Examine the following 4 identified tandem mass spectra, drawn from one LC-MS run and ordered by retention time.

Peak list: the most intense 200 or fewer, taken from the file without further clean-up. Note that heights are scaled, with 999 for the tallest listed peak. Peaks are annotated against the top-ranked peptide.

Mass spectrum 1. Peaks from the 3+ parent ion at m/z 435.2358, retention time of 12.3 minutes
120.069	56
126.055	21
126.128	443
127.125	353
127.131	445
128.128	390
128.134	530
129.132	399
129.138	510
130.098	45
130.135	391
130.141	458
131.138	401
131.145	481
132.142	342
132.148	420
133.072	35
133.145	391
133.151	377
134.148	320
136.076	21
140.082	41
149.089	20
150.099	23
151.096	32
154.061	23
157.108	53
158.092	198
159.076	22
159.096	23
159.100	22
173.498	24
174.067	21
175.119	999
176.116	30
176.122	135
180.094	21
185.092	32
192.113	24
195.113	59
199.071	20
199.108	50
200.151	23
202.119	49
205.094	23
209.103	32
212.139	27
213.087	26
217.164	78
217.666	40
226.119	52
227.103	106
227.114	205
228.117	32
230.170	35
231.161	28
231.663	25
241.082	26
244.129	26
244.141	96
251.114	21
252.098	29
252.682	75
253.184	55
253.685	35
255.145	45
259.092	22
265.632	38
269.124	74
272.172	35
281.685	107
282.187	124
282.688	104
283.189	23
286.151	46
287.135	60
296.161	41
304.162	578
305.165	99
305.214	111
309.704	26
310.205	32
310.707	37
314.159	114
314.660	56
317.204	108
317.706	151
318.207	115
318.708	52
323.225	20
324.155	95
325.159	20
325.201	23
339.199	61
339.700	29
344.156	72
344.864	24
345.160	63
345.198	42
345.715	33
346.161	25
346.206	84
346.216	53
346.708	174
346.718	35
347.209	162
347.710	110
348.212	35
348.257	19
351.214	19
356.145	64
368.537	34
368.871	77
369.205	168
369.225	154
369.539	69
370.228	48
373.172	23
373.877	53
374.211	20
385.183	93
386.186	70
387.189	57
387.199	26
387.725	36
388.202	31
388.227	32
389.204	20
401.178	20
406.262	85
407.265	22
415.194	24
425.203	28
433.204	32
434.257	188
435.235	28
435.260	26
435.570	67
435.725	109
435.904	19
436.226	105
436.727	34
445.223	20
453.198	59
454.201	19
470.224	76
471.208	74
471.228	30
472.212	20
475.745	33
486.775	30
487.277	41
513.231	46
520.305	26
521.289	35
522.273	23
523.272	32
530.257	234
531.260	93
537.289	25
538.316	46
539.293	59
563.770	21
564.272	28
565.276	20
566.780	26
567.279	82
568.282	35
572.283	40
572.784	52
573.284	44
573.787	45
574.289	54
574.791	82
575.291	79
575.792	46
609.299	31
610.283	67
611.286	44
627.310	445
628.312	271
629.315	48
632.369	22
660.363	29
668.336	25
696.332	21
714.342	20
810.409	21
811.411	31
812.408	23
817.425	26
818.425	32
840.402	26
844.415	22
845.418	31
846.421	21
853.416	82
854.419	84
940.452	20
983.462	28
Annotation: 126.128: reporter ion | 127.125: reporter ion | 127.131: reporter ion | 128.128: reporter ion | 128.134: reporter ion | 129.132: reporter ion | 129.138: reporter ion | 130.135: reporter ion | 130.141: reporter ion | 131.138: reporter ion | 131.145: reporter ion | 132.142: reporter ion | 132.148: reporter ion | 133.145: reporter ion | 133.151: reporter ion | 134.148: reporter ion | 157.108: y1-H2O | 158.092: y1-NH3 | 159.096: y1-NH3 isotope | 175.119: y1 | 176.122: y1 isotope | 195.113: int. PP | 199.108: int. PE-CO | 227.103: int. PE | 241.082: int. EE-H2O | 244.141: int. SR | 259.092: int. EE | 265.632: y4²⁺ | 286.151: y2-H2O | 287.135: y2-NH3 | 304.162: y2 | 305.165: y2 isotope | 305.214: whole tag | 314.159: y5²⁺ | 314.660: y5²⁺ isotope | 324.155: int. PPE | 325.159: int. PPE isotope | 339.199: b3²⁺ | 339.700: b3²⁺ isotope | 351.214: int. RPP | 356.145: int. PEE | 387.725: b4²⁺ | 388.227: b4²⁺ isotope | 406.262: a1 | 407.265: a1 isotope | 415.194: y3-H2O | 433.204: y3 | 435.235: precursor³⁺ | 453.198: int. PPEE | 454.201: int. PPEE isotope | 513.231: y4-NH3 | 521.289: b2 | 530.257: y4 | 531.260: y4 isotope | 609.299: y5-H2O | 610.283: y5-NH3 | 611.286: y5-NH3 isotope | 627.310: y5 | 628.312: y5 isotope | 629.315: y5 2nd isotope | 660.363: b3-NH3 | 853.416: y7-NH3 | 854.419: y7-NH3 isotope
Top hit: [TMTpro]-ESRPPEER
Chance of being right: 0.95
Cleavages seen: 6 of 7; Protein's organism: Rattus norvegicus; Precursor neutral mass: 1302.686 Da

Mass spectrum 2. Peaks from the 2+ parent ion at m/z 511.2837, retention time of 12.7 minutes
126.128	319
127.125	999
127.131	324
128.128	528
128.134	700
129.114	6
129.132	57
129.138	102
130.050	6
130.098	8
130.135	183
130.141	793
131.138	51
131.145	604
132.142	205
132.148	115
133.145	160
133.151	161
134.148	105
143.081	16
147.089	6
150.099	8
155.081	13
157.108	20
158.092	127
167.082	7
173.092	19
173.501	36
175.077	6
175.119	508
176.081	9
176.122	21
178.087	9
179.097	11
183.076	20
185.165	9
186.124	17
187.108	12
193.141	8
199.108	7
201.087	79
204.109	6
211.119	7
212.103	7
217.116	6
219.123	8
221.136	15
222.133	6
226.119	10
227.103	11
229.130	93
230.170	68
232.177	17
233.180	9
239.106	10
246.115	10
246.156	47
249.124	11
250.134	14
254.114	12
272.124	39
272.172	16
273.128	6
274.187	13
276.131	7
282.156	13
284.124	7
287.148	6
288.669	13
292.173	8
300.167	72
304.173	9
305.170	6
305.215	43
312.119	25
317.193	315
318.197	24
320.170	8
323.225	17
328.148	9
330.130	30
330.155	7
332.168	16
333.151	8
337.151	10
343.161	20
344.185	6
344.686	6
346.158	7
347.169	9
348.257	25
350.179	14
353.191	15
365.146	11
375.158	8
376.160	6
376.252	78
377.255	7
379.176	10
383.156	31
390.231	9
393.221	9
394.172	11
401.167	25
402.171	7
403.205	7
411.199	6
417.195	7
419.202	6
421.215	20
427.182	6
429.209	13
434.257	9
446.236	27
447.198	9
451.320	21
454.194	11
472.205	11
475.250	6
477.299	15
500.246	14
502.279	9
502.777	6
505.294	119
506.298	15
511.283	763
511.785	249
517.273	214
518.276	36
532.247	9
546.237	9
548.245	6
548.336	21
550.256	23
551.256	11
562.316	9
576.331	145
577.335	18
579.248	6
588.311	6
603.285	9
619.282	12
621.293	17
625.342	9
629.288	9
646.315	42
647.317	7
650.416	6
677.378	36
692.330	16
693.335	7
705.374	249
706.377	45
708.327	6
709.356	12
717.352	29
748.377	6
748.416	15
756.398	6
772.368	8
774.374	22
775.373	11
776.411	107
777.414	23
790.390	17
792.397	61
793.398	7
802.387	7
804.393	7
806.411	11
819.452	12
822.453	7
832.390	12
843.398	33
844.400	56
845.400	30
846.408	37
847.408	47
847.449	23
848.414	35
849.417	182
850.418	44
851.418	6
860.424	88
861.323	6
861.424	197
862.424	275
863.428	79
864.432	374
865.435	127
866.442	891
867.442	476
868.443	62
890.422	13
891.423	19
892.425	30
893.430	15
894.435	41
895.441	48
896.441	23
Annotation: 126.128: reporter ion | 127.125: reporter ion | 127.131: reporter ion | 128.128: reporter ion | 128.134: reporter ion | 129.114: imm(R) | 129.132: reporter ion | 129.138: reporter ion | 130.135: reporter ion | 130.141: reporter ion | 131.138: reporter ion | 131.145: reporter ion | 132.142: reporter ion | 132.148: reporter ion | 133.145: reporter ion | 133.151: reporter ion | 134.148: reporter ion | 157.108: y1-H2O | 158.092: y1-NH3 | 175.119: y1 | 176.122: y1 isotope | 229.130: y2-NH3 | 246.156: y2 | 250.134: y5-H2O²⁺ | 254.114: int. AEA-H2O | 272.124: int. AEA | 273.128: int. AEA isotope | 300.167: y3-NH3 | 305.215: whole tag | 312.119: int. EAE-H2O | 317.193: y3 | 318.197: y3 isotope | 330.130: int. EAE | 343.161: int. AEAA | 348.257: a1 | 376.252: b1 | 377.255: b1 isotope | 401.167: int. EAEA | 402.171: int. EAEA isotope | 429.209: y4-NH3 | 446.236: y4 | 477.299: a2 | 500.246: y5-NH3 | 502.279: precursor-H2O²⁺ | 502.777: precursor-H2O²⁺ isotope | 505.294: b2 | 506.298: b2 isotope | 511.283: precursor²⁺ | 511.785: precursor²⁺ isotope | 517.273: y5 | 518.276: y5 isotope | 548.336: a3 | 576.331: b3 | 577.335: b3 isotope | 629.288: y6-NH3 | 646.315: y6 | 647.317: y6 isotope | 677.378: a4 | 705.374: b4 | 706.377: b4 isotope | 748.416: a5 | 776.411: b5 | 777.414: b5 isotope | 819.452: a6 | 847.449: b6
Top hit: [TMTpro]-AEAEAAR
Chance of being right: 0.90
Cleavages seen: 6 of 6; Precursor neutral mass: 1020.553 Da

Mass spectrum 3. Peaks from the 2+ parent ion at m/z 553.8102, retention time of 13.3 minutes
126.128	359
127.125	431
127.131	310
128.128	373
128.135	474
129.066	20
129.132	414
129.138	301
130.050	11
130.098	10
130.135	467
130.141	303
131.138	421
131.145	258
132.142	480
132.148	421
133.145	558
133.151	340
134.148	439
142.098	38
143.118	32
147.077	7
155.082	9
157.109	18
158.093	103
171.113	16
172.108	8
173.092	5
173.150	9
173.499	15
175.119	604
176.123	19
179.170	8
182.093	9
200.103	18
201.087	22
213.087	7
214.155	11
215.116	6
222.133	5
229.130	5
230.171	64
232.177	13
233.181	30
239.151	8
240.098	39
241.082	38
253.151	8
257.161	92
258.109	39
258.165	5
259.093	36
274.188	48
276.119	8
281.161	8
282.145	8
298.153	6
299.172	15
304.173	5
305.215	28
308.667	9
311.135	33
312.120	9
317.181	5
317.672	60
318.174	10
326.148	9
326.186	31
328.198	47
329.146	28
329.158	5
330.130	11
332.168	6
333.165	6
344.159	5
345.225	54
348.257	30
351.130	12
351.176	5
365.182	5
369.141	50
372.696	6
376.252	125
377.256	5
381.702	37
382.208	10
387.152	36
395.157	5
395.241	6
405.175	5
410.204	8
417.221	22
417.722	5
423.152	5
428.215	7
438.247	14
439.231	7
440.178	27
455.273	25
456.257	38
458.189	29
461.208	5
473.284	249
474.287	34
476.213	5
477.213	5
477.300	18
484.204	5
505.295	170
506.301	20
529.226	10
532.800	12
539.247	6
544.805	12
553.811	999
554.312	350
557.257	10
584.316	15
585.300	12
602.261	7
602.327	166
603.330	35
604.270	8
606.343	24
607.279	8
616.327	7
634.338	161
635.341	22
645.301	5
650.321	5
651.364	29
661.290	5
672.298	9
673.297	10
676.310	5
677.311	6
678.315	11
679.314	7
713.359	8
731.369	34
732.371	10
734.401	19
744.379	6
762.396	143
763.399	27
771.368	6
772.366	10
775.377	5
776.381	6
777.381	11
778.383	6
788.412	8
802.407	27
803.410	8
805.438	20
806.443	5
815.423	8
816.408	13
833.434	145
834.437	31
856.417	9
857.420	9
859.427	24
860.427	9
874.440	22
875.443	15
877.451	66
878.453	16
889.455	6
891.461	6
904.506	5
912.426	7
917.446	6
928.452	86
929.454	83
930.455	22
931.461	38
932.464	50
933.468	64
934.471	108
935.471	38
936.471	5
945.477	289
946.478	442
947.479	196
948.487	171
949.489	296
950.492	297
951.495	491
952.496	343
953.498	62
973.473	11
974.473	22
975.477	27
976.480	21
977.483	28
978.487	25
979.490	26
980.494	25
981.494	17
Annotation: 126.128: reporter ion | 127.125: reporter ion | 127.131: reporter ion | 128.128: reporter ion | 128.135: reporter ion | 129.132: reporter ion | 129.138: reporter ion | 130.135: reporter ion | 130.141: reporter ion | 131.138: reporter ion | 131.145: reporter ion | 132.142: reporter ion | 132.148: reporter ion | 133.145: reporter ion | 133.151: reporter ion | 134.148: reporter ion | 157.109: y1-H2O | 158.093: y1-NH3 | 175.119: y1 | 176.123: y1 isotope | 257.161: y2-NH3 | 258.165: y2-NH3 isotope | 274.188: y2 | 299.172: int. QAV | 305.215: whole tag | 311.135: int. EQA-H2O | 328.198: y3-NH3 | 329.146: int. EQA | 345.225: y3 | 348.257: a1 | 369.141: int. EEQ-H2O | 376.252: b1 | 377.256: b1 isotope | 387.152: int. EEQ | 428.215: int. EQAV | 455.273: y4-H2O | 456.257: y4-NH3 | 458.189: int. EEQA | 473.284: y4 | 474.287: y4 isotope | 477.300: a2 | 505.295: b2 | 506.301: b2 isotope | 544.805: precursor-H2O²⁺ | 553.811: precursor²⁺ | 554.312: precursor²⁺ isotope | 584.316: y5-H2O | 585.300: y5-NH3 | 602.327: y5 | 603.330: y5 isotope | 606.343: a3 | 616.327: b3-H2O | 634.338: b3 | 635.341: b3 isotope | 713.359: y6-H2O | 731.369: y6 | 732.371: y6 isotope | 734.401: a4 | 744.379: b4-H2O | 762.396: b4 | 763.399: b4 isotope | 805.438: a5 | 806.443: a5 isotope | 815.423: b5-H2O | 816.408: b5-NH3 | 833.434: b5 | 834.437: b5 isotope
Top hit: [TMTpro]-AEEQAVR
Chance of being right: 0.95
Cleavages seen: 6 of 6; Protein's organism: Rattus norvegicus; Precursor neutral mass: 1105.606 Da

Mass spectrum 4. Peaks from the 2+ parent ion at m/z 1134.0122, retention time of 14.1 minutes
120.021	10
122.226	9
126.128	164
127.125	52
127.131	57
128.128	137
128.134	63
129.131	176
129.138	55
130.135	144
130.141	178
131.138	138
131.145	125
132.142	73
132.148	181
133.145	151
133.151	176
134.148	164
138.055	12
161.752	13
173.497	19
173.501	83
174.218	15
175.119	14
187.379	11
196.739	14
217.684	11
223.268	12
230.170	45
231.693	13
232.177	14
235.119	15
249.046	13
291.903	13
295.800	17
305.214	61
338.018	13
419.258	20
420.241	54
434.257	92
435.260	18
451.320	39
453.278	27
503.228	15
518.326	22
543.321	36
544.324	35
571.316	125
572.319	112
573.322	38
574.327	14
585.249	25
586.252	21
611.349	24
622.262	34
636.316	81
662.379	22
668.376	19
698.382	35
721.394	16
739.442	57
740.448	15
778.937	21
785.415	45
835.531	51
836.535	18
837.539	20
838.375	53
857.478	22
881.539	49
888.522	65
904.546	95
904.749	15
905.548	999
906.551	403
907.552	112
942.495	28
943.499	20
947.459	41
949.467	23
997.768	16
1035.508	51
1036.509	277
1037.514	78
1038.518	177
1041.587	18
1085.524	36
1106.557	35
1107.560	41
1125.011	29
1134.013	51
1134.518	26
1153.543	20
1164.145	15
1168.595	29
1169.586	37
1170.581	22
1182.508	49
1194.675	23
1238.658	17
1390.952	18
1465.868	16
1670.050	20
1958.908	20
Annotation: 126.128: reporter ion | 127.125: reporter ion | 127.131: reporter ion | 128.128: reporter ion | 128.134: reporter ion | 129.131: reporter ion | 129.138: reporter ion | 130.135: reporter ion | 130.141: reporter ion | 131.138: reporter ion | 131.145: reporter ion | 132.142: reporter ion | 132.148: reporter ion | 133.145: reporter ion | 133.151: reporter ion | 134.148: reporter ion | 305.214: whole tag | 420.241: b1 | 451.320: y1 | 611.349: y2 | 636.316: b3 | 698.382: y3 | 785.415: y4 | 838.375: b5 | 1085.524: y7 | 1125.011: precursor-H2O²⁺ | 1134.013: precursor²⁺ | 1134.518: precursor²⁺ isotope | 1182.508: b8
Top hit: [TMTpro]-DTDSDTQDANDSSC[Carbamidomethyl]K[TMTpro]
Chance of being right: 0.90
Cleavages seen: 8 of 14; Protein's organism: Rattus norvegicus; Precursor neutral mass: 2266.010 Da

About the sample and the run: This one is from Rattus norvegicus. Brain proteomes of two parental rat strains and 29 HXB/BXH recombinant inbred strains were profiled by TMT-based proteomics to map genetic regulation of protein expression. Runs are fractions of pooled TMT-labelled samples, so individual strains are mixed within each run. Sample details: material: whole brain. The digestion used trypsin. The mass spectrometer used was Orbitrap Fusion, with HCD as the fragmentation method.